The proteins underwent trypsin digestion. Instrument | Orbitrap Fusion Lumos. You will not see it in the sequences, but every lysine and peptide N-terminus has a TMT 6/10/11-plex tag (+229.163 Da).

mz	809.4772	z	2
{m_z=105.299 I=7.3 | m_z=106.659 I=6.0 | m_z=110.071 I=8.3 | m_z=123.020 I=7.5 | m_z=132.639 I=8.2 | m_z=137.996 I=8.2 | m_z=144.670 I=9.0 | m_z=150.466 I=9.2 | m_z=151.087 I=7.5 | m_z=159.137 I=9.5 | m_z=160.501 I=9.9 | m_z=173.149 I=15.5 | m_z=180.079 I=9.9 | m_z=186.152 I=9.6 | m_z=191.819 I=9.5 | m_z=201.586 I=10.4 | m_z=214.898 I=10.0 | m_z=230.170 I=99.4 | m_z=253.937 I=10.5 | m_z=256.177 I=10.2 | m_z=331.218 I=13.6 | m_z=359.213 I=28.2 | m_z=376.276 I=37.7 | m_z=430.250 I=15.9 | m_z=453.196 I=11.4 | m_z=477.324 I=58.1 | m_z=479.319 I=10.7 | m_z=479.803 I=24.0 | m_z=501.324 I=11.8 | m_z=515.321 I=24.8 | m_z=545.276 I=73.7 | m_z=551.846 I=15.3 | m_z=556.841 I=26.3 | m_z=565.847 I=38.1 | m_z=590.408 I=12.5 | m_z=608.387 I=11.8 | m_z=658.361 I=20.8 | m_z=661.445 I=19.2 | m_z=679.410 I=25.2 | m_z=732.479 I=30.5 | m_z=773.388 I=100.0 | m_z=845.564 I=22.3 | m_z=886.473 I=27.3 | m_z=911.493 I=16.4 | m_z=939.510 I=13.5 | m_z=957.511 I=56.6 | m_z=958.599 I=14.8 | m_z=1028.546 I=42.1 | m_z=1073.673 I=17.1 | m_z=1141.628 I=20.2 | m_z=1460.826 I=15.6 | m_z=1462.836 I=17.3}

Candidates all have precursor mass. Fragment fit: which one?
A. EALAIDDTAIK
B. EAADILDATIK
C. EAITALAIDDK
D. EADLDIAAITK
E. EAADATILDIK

Choose D, EADLDIAAITK.

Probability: 99%
Ions assigned: 773.388 = b5, 230.170 = whole tag, 545.276 = b3, 477.324 = y2, 957.511 = b7, 1028.546 = b8, 376.276 = y1, 732.479 = y5, 359.213 = b1, 886.473 = b6, 845.564 = y6, 658.361 = b4, 1141.628 = b9, 661.445 = y4, 1073.673 = y8, 430.250 = b2, 331.218 = a1, 590.408 = y3